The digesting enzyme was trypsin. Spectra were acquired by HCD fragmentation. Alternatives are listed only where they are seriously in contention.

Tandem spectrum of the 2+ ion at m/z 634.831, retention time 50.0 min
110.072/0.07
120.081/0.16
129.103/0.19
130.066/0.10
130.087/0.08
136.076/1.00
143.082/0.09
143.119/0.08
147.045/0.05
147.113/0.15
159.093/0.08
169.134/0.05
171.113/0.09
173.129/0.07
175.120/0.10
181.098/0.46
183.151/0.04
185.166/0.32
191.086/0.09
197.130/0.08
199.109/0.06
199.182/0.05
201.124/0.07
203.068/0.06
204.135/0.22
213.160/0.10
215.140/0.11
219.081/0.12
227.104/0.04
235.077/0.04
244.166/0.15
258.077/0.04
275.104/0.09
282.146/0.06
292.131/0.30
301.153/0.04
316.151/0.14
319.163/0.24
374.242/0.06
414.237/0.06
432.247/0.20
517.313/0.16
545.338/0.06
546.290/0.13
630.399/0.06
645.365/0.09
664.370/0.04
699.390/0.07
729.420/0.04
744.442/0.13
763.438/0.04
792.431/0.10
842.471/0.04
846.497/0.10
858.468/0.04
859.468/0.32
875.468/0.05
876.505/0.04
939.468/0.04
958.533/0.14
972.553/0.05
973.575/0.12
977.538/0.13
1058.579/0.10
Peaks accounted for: [(136.076, "imm Y"), (292.131, "b2"), (319.163, "y3"), (204.135, "y2"), (432.247, "y4"), (129.103, "y1-H2O"), (147.113, "y1"), (977.538, "y9"), (846.497, "y8"), (275.104, "b2-NH3"), (130.087, "y1-NH3"), (414.237, "y4-H2O"), (301.153, "y3-H2O")]
Matches:
1) YQMTSLILN[Deamidated]GK (99%)
Modifications: deamidation on N9
Molecular formula: C56H93N13O18S
Theoretical neutral mass: 1267.6482 Da
Cleavages seen: 6 of 10
Order taken from the database: Y1-Q2, T4-I7